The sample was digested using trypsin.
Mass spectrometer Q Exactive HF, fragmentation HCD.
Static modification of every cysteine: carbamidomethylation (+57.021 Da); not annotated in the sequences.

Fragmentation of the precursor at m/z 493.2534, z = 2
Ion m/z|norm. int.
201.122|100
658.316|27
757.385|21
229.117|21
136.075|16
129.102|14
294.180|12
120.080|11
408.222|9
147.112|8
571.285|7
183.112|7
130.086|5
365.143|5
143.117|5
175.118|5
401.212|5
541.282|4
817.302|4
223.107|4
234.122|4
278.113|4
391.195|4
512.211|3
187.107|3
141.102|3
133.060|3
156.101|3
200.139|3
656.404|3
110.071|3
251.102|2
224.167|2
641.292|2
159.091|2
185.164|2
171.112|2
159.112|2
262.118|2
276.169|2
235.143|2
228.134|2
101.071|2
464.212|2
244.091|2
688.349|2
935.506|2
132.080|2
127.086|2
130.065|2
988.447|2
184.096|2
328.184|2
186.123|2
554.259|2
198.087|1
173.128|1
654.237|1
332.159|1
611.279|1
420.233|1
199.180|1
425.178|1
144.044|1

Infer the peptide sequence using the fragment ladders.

Neutral precursor mass: 984.492 Da, from m/z 493.2534 at charge 2+.

y ladder, starting at 19.018 for water plus a proton, read from the C-terminus:
y1 147.112: +128.094 = K
y2 294.180: +147.068 = F
y3 408.222: +114.042 = N
y4 571.285: +163.063 = Y
y5 658.316: +87.031 = S
y6 757.385: +99.069 = V
Delta mass, final y ion to intact peptide (MH+): 228.11 = possibly D + L/I, or E + V

b series, N-terminal residue first, counted from a proton (1.007):
b2 229.117: +228.110 = possibly D + L/I, or E + V, or M + P
b3 328.184: +99.067 = V

That gives [228.110]VSYNFK; these steps do not settle the rest.

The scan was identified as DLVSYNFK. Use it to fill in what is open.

228.110 = DL (calculated 228.111)
Calculated mass 984.492 Da; observed 984.492 Da.

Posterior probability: 0.99
Annotation:
y1+ 147.11
y2+ 294.18
y3+ 408.22
y4+ 571.29
y5+ 658.32
y6+ 757.39
b2+ 229.12
b3+ 328.18
y1-H2O+ 129.10
y1-NH3+ 130.09
y2-H2O+ 276.17
y3-NH3+ 391.20
y4-NH3+ 554.26
y5-NH3+ 641.29
a2+ 201.12
VS-CO internal 159.11
VS internal 187.11
SY-CO internal 223.11
NF-CO internal 234.12
SY internal 251.10
NF internal 262.12
YN internal 278.11
SYN internal 365.14
YNF internal 425.18
VSYN internal 464.21
SYNF internal 512.21
F immonium 120.08
Y immonium 136.08